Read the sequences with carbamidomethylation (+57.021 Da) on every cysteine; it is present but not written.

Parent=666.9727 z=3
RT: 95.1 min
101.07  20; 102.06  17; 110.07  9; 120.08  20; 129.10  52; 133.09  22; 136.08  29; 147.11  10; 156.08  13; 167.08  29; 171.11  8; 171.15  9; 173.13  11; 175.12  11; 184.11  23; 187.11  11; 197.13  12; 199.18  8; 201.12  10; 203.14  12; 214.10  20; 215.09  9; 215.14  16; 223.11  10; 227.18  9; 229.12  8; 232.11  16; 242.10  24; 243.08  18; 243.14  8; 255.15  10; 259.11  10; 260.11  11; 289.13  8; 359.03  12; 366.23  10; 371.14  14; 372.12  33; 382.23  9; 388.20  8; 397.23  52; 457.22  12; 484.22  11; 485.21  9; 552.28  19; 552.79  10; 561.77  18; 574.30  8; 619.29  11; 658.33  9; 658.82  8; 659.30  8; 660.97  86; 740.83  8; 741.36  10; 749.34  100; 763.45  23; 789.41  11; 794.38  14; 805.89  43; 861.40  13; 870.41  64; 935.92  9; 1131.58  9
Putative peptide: QMEIYPDRGDGYSQSPR [99%]
Calculated monoisotopic mass: 1997.8901 Da | Error: +3.1 ppm | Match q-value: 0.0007 | Observed mass: 1997.896 Da | Order not fixed by the main ion series: Y5-P6, R8-D10, G11-Y12, S13-P16
Fragment assignments:
101.07  20 [a1]; 102.06  17 [immonium E]; 110.07  9 [n/a]; 120.08  20 [n/a]; 129.10  52 [n/a]; 133.09  22 [n/a]; 136.08  29 [immonium Y]; 147.11  10 [n/a]; 156.08  13 [n/a]; 167.08  29 [n/a]; 171.11  8 [n/a]; 171.15  9 [n/a]; 173.13  11 [n/a]; 175.12  11 [y1]; 184.11  23 [n/a]; 187.11  11 [n/a]; 197.13  12 [n/a]; 199.18  8 [n/a]; 201.12  10 [n/a]; 203.14  12 [n/a]; 214.10  20 [n/a]; 215.09  9 [n/a]; 215.14  16 [int(EI-CO)]; 223.11  10 [n/a]; 227.18  9 [n/a]; 229.12  8 [n/a]; 232.11  16 [a2]; 242.10  24 [b2-H2O]; 243.08  18 [b2-NH3]; 243.14  8 [int(EI)]; 255.15  10 [y2-NH3]; 259.11  10 [n/a]; 260.11  11 [b2]; 289.13  8 [n/a]; 359.03  12 [n/a]; 366.23  10 [n/a]; 371.14  14 [b3-H2O]; 372.12  33 [b3-NH3]; 382.23  9 [n/a]; 388.20  8 [n/a]; 397.23  52 [n/a]; 457.22  12 [n/a]; 484.22  11 [b4-H2O]; 485.21  9 [b4-NH3]; 552.28  19 [n/a]; 552.79  10 [n/a]; 561.77  18 [y10^2+]; 574.30  8 [y5]; 619.29  11 [y11^2+]; 658.33  9 [n/a]; 658.82  8 [n/a]; 659.30  8 [y12-NH3^2+]; 660.97  86 [prec-H2O^3+]; 740.83  8 [y13-NH3^2+]; 741.36  10 [n/a]; 749.34  100 [y13^2+]; 763.45  23 [n/a]; 789.41  11 [n/a]; 794.38  14 [y7]; 805.89  43 [y14^2+]; 861.40  13 [y15-H2O^2+]; 870.41  64 [y15^2+]; 935.92  9 [y16^2+]; 1131.58  9 [n/a]

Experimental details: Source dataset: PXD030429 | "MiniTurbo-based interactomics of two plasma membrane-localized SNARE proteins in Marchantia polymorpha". Sample: Marchantia polymorpha. Proteins were digested with trypsin. The peptide ions were fragmented by HCD; the mass spectrometer was Q Exactive.